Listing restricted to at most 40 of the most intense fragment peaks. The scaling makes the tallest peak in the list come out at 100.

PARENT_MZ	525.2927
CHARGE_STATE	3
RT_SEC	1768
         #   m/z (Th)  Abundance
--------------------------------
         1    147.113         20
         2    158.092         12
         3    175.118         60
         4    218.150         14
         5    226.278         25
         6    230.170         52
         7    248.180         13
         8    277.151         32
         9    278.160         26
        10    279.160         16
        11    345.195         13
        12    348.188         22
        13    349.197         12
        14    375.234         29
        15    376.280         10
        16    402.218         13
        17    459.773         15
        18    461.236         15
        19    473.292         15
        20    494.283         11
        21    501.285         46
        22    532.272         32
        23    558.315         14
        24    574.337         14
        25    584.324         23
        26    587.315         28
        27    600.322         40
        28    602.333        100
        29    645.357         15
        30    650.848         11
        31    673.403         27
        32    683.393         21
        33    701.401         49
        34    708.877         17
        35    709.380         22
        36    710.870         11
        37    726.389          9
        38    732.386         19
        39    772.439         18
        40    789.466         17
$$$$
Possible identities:
* (tmt)-C(cam)AALSVRPDTVR: 99%
Molecular formula: C63[13C]4H117N20[15N]O20S
Precursor error: -2.9 ppm
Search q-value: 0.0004
Observed mass: 1572.856 Da
Annotated peaks: y1 at 175.12; y3 at 375.23; y5 at 587.32; b2 at 461.24; b3 at 532.27; b4 at 645.36; b5 at 732.39; b7^2 at 494.28; b9^2 at 600.32; b10^2 at 650.85; y1-NH3 at 158.09; y6-NH3 at 726.39; y11-NH3^2 at 584.32; cleaved tag at 230.17

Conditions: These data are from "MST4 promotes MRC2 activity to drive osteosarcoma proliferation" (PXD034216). The sample was obtained from Homo sapiens. Experimental condition: strain: SaOS-2; material: osteosarcoma cells; tmt mix: MST4 overexpression and empty vector control, three replicates each. Enzyme used for proteolysis: trypsin. Instrument and fragmentation method: Orbitrap Fusion, HCD.